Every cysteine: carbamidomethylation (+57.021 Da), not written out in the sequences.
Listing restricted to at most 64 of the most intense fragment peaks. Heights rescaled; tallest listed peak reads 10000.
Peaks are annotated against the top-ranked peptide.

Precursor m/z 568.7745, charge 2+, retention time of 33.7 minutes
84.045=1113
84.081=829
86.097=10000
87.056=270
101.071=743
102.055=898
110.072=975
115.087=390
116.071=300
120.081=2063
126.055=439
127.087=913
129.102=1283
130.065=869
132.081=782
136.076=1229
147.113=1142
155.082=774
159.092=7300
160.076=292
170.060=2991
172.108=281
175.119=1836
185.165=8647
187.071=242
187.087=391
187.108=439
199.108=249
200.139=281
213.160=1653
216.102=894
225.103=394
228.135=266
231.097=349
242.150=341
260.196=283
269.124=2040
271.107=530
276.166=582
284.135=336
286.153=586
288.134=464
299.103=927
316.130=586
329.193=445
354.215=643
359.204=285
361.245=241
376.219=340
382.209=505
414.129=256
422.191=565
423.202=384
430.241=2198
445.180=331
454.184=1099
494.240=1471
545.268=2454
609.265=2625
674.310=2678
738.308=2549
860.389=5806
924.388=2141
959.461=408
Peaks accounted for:
175.119,y1 +R
276.166,y2 +T
423.202,y3 +M[+15.9949]
494.240,y4 +A
609.265,y5 +D
738.308,y6 +E
924.388,y7 +W
213.160,b2 +LV
359.204,y3-CH4SO
430.241,y4-CH4SO
545.268,y5-CH4SO
674.310,y6-CH4SO
860.389,y7-CH4SO
454.184,y7-NH3++
959.461,y8-CH4SO
185.165,a2
187.071,internal-DA
286.153,internal-VW
288.134,internal-WE-CO
316.130,internal-WE
84.045,Imm-E-H2O
86.097,Imm-L/I
102.055,Imm-E
159.092,Imm-W
Putative IDs:
- LVWEDAM[+15.9949]TR 0.99
Modifications: oxidation on M7
Formula: C49H77N13O16S
Precursor error: +1.1 ppm
Bond coverage: 7 of 8
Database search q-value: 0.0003
Measured neutral mass: 1135.534 Da

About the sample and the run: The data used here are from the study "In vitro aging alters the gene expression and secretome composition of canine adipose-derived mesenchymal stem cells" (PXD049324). Sample from Canis lupus familiaris. The proteins underwent trypsin digestion. Spectra were acquired on Q Exactive Plus.